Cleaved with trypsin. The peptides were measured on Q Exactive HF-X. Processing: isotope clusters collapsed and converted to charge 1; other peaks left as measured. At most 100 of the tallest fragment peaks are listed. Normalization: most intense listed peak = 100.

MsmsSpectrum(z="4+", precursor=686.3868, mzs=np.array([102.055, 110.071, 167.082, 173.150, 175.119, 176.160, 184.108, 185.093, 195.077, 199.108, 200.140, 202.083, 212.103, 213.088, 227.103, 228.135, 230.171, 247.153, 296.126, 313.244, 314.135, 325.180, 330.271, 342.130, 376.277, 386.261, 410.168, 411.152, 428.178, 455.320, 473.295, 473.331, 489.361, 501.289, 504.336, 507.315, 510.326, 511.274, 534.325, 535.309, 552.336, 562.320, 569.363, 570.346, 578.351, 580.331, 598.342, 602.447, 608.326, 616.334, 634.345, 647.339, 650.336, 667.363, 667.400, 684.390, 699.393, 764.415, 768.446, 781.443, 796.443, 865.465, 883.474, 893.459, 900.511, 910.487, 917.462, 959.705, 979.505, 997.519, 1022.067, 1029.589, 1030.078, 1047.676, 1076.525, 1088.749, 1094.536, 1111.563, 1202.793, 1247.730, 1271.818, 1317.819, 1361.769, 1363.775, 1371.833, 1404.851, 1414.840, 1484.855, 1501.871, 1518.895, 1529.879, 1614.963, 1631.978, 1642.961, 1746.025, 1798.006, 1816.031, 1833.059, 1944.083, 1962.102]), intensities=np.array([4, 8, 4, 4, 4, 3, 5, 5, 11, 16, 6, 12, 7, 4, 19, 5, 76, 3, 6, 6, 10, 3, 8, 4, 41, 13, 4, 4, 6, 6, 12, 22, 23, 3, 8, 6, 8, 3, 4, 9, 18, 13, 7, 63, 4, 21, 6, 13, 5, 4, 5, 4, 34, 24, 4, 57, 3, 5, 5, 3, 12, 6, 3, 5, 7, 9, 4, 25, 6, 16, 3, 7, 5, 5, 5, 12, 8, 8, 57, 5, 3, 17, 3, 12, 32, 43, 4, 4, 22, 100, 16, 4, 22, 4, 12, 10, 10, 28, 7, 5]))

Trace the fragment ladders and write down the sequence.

The precursor ion at m/z 686.3868 carries charge 4+, so its neutral mass is 2741.518 Da.

Starting from water plus a proton (19.018), the y series reads from the C-terminus:
y1 376.277: +357.259 = K(+229.16)
y2 489.361: +113.084 = L/I
y3 602.447: +113.086 = L/I
y4 959.705: +357.258 = K(+229.16)
y5 1088.749: +129.044 = E
y6 1202.793: +114.044 = N
y7 1317.819: +115.026 = D
y8 1404.851: +87.032 = S
y9 1518.895: +114.044 = N
y10 1631.978: +113.083 = L/I
y11 1746.025: +114.047 = N
y12 1833.059: +87.034 = S
y13 1962.102: +129.043 = E
Last y -> MH+ (whole peptide): 780.42 = unidentified residues

b ladder from the N-terminus, baseline proton = 1.007:
b2 212.103: +211.096 = a gap consistent with N + P
b3 569.363: +357.260 = K(+229.16)
b4 684.390: +115.027 = D
b5 781.443: +97.053 = P
b6 910.487: +129.044 = E
b7 997.519: +87.032 = S
b8 1111.563: +114.044 = N

These steps get as far as <gap 211.096>K[TMT6plex]DPESNLNSDNEK[TMT6plex]LLK[TMT6plex], leaving the gaps open. Leu and Ile weigh the same, so both are written L.

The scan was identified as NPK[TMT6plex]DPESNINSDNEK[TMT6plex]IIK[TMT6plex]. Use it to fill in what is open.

211.096 = NP (calculated 211.096)
Whole peptide: calculated 2741.517 Da, measured 2741.518.

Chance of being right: 0.99
Explained peaks: {"1518.895": "y9", "230.171": "intact tag", "570.346": "internal PK[TMT6plex]D", "684.390": "b4", "1202.793": "y6", "1404.851": "y8", "376.277": "y1", "1833.059": "y12", "959.705": "y4", "667.363": "b4-NH3", "489.361": "y2", "1501.871": "y9-NH3", "1631.978": "y10", "227.103": "internal PE", "552.336": "b3-NH3", "1317.819": "y7", "199.108": "internal PE-CO", "997.519": "b7", "602.447": "y3", "796.443": "internal PK[TMT6plex]DPE", "1088.749": "y5", "1746.025": "y11", "202.083": "internal SN", "473.295": "internal K[TMT6plex]D", "195.077": "b2-NH3", "1816.031": "y12-NH3", "314.135": "internal PES", "910.487": "b6", "1094.536": "b8-NH3", "1111.563": "b8", "569.363": "b3", "212.103": "b2", "1944.083": "y13-H2O", "296.126": "internal PES-H2O", "428.178": "internal PESN", "979.505": "b7-H2O", "455.320": "internal PK[TMT6plex]", "200.140": "internal NI-CO", "1030.078": "y14 2+", "184.108": "a2", "185.093": "internal DP-CO", "1962.102": "y13", "228.135": "internal NI", "893.459": "b6-NH3", "764.415": "b5-NH3", "213.088": "internal DP", "1614.963": "y10-NH3", "342.130": "internal DPE", "667.400": "internal PK[TMT6plex]DP", "102.055": "E immonium", "699.393": "internal K[TMT6plex]DPE", "781.443": "b5", "883.474": "internal PK[TMT6plex]DPES"}